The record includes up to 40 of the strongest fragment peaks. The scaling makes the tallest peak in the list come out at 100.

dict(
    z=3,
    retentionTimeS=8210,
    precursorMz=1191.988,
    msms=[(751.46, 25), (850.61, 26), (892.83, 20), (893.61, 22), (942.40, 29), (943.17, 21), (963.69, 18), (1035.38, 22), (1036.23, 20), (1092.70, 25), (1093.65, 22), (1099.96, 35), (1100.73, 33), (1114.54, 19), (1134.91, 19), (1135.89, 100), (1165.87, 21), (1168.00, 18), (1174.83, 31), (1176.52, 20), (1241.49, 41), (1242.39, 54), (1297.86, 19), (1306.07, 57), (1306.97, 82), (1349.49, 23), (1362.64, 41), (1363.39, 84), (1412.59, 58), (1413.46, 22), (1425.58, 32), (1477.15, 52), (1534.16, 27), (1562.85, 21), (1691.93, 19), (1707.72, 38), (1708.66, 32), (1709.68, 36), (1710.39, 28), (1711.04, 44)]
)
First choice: no peptide assigned
Precursor neutral mass: 3572.942 Da

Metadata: Species: Homo sapiens. The protease here was trypsin. Mass spectrometer Orbitrap Fusion Lumos, fragmentation CID. MS2 resolution: low (0.5 m/z tolerance).